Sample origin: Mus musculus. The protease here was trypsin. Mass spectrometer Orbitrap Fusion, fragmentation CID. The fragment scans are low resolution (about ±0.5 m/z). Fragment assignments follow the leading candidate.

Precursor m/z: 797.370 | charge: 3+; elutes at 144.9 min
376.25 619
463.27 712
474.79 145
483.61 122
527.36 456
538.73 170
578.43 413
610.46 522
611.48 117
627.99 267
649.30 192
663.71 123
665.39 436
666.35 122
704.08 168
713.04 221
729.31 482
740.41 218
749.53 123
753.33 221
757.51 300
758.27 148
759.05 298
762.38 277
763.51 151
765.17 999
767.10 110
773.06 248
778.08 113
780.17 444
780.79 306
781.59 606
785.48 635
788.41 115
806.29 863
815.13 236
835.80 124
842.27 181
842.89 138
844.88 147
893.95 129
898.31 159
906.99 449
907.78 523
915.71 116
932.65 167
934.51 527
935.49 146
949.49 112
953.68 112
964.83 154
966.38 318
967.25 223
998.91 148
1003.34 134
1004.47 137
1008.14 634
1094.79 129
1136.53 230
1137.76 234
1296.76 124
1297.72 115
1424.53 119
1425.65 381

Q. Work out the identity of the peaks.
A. {"y1 +K[+229.1629]": 376.25, "y2 +S": 463.27, "y3 +D": 578.43, "y4 +S": 665.39, "y6 +WD": 966.38, "y8^2 +C[+57.0215]Q": 627.99, "y10^2 +SD": 729.31, "y12^2 +PE": 842.27, "y13^2 +T[+79.9663]": 932.65, "b3 +[+229.1629]-ALL": 527.36, "b6 +T[+79.9663]PE": 934.51, "b8 +SD": 1136.53, "b10 +C[+57.0215]Q": 1424.53, "b10^2": 713.04, "b11^2 +W": 806.29, "b13^2 +DS": 906.99, "b15^2 +DS": 1008.14, "y5-18": 762.38, "b4-98": 610.46, "b14-98^2": 915.71, "b15-18^2": 998.91, "parent-98^3": 765.17, "b4-98 M+1": 611.48, "y4 M+1": 666.35, "y5-18 M+1": 763.51, "b6 M+1": 935.49, "y6 M+1": 967.25}

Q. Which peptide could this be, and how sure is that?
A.
  [+229.1629]-ALLT[+79.9663]PESDC[+57.0215]QWDSDSK[+229.1629] | 90%
  [+229.1629]-ALLTPES[+79.9663]DC[+57.0215]QWDSDSK[+229.1629] | 5%

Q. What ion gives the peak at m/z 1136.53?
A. The ion at m/z 1136.53 is b8, corresponding to the first 8 residues (ALLTPESD), charge 1+.